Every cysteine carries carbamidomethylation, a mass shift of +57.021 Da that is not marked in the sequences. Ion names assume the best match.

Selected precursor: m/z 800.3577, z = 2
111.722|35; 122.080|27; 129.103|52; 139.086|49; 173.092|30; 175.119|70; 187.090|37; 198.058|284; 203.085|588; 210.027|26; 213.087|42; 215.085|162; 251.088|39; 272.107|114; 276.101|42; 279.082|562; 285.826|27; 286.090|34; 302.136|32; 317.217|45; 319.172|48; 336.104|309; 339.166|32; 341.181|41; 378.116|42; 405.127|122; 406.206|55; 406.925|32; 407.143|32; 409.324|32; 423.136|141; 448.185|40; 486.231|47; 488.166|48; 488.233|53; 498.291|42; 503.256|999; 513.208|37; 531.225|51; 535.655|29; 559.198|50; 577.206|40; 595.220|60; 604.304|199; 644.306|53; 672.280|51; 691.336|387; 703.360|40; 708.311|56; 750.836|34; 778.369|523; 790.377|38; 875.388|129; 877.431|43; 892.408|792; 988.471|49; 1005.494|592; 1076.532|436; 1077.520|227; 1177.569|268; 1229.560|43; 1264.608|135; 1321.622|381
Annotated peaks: 503.256: y5 | 892.408: y9 | 1005.494: y10 | 279.082: b2 | 778.369: y8 | 1076.532: y11 | 691.336: y7 | 1321.622: y14 | 336.104: b3 | 1177.569: y12 | 604.304: y6 | 215.085: b2-CH4SO | 423.136: b4 | 1264.608: y13 | 875.388: y9-NH3 | 405.127: b4-H2O | 272.107: b3-CH4SO | 175.119: y1 | 595.220: b6 | 708.311: b7 | 406.206: y4 | 644.306: b7-CH4SO | 531.225: b6-CH4SO | 988.471: y10-NH3 | 319.172: y3 | 486.231: y5-NH3 | 577.206: b6-H2O | 251.088: a2 | 173.092: int TA
Potential peptides:
  MM[Oxidation]GSTALNSSTPSGSR (confidence 50%)
  M[Oxidation]MGSTALNSSTPSGSR (confidence 50%)
The peaks do not settle the modification site.

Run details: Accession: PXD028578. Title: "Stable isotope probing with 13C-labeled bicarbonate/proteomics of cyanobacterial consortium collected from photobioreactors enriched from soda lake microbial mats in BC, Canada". Experimental condition: organism: cyanobacterial consortium (Candidatus Phormidium alkaliphilum with heterotrophic bacteria); material: cell pellet; treatment: 13C-bicarbonate (2% 13C); setting: stirred photobioreactor, 16:8 h light:dark. Proteins were cut into peptides with trypsin. MS/MS on Q Exactive, fragmentation by HCD.